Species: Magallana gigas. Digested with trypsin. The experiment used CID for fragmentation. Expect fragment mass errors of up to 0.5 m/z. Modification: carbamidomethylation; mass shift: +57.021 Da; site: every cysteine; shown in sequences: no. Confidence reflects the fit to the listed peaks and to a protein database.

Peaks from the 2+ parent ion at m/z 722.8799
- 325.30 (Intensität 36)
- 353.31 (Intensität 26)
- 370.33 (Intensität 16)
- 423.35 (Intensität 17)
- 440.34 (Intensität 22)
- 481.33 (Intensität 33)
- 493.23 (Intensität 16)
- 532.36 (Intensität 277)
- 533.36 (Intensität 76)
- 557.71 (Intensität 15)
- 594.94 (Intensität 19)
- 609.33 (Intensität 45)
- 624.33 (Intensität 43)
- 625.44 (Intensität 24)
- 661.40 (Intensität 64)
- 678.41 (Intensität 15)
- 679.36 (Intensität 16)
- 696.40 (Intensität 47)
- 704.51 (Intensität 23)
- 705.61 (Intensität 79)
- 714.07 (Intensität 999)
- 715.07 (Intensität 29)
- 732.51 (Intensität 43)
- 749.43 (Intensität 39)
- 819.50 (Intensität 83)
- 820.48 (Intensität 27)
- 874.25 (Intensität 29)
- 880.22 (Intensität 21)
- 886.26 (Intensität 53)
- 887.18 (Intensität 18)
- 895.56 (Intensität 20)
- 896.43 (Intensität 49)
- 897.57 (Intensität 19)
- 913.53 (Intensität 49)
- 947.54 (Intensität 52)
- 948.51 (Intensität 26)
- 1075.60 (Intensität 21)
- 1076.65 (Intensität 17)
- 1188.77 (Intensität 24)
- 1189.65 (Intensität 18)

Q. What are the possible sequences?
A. QQIQQSAEPFIR
Confidence: 99%

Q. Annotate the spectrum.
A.
353.31	b3-NH3
481.33	b4-NH3
532.36	y4
533.36	y4 13C
609.33	b5-NH3
661.40	y5
696.40	b6-NH3
714.07	precursor-H2O^2
732.51	y6
819.50	y7
820.48	y7 13C
896.43	b8-NH3
897.57	b8-NH3 13C
913.53	b8
947.54	y8
948.51	y8 13C
1075.60	y9
1076.65	y9 13C
1188.77	y10
1189.65	y10 13C

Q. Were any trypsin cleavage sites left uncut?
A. Missed cleavages: none.

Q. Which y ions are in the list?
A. y4, y5, y6, y7, y8, y9 and y10.

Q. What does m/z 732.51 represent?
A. The ion observed at m/z 732.51 is y6. It represents the last 6 residues (AEPFIR), charge 1+.